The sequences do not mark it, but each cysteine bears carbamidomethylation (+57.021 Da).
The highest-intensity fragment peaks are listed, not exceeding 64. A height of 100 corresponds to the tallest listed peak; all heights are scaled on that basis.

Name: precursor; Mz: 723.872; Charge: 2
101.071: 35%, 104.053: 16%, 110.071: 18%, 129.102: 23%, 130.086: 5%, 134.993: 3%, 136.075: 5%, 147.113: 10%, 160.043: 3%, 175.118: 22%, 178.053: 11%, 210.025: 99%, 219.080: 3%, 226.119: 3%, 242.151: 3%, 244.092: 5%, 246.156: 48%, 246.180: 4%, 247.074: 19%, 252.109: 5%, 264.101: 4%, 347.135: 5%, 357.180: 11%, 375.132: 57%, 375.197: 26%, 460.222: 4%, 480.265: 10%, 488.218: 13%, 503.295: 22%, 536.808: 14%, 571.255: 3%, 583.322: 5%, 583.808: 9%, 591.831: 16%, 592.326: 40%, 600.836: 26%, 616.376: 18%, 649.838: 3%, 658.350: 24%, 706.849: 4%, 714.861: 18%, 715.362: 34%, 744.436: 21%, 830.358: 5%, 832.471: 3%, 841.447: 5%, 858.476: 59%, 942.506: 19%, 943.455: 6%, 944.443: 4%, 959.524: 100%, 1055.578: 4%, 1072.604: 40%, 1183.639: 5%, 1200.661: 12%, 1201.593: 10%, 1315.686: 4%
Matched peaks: 175.118 y1 +R | 246.156 y2 +A | 375.197 y3 +E | 503.295 y4 +K | 616.376 y5 +L | 744.436 y6 +Q | 858.476 y7 +N | 959.524 y8 +T | 480.265 y8++ | 1072.604 y9 +L | 536.808 y9++ | 1200.661 y10 +Q | 600.836 y10++ | 1315.686 y11 +D | 658.350 y11++ | 247.074 b2 +MD | 375.132 b3 +Q | 488.218 b4 +L | 944.443 b8 | 1201.593 b10 +KE | 841.447 y7-NH3 | 942.506 y8-NH3 | 1055.578 y9-NH3 | 1183.639 y10-NH3 | 591.831 y10-H2O++ | 592.326 y10-NH3++ | 649.838 y11-NH3++ | 571.255 b5-H2O | 219.080 a2 | 347.135 a3 | 460.222 a4 | 714.861 p-H2O++ | 715.362 p-NH3++ | 242.151 QL internal | 244.092 DQ internal | 101.071 immonium Q | 104.053 immonium M
Best match: MDQLTNQLKEAR
Confidence: very high
Formula: C59H103N19O21S
Calculated monoisotopic mass: 1445.7297 Da
Bonds covered: 11 of 11
From protein: Tropomyosin-2 (Tm2, P09491)
Order taken from the database: none

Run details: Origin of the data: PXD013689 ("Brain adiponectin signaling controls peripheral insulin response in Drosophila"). The material is from Drosophila melanogaster. Sample conditions: material: whole larvae lysate; extract: anti-Myc immunoprecipitation. The protease here was trypsin. The spectra were recorded on Q Exactive.